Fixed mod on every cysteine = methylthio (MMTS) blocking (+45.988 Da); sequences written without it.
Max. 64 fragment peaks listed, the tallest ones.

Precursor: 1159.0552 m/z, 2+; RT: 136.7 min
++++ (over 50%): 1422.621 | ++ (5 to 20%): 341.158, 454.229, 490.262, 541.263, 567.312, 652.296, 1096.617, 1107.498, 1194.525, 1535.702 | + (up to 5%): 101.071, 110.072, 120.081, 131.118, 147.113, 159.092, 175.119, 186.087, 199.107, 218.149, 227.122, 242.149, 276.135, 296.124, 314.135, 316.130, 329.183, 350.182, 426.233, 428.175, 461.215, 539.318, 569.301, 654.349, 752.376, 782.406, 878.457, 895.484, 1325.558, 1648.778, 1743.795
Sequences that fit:
* LQSPENLLPMSPEEFDEVSR | 99%
Chemical formula: C100H157N25O36S
Bond coverage: 11 of 19
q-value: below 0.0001
Residues whose order the peaks leave open: L1-Q2, E5-N6, P12-D16, E17-S19
Annotated peaks:
101.071	imm(Q)
120.081	imm(F)
175.119	y1
242.149	b2
296.124	internal-SPE-H2O
314.135	internal-SPE
316.130	internal-PMS
329.183	b3
426.233	b4
428.175	internal-SPEN
454.229	internal-PENL
490.262	y4
567.312	internal-PENLL
652.296	b6-NH3
782.406	b7
878.457	b8-NH3
895.484	b8
1107.498	y9
1194.525	y10
1325.558	y11
1422.621	y12
1535.702	y13
1648.778	y14

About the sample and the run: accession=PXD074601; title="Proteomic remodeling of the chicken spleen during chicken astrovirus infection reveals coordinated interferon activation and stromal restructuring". Sample from Gallus gallus. Conditions of this sample: strain: specific-pathogen-free White Leghorn; material: spleen; time: 4 days post-infection. Digestion: trypsin. Recorded on Q Exactive.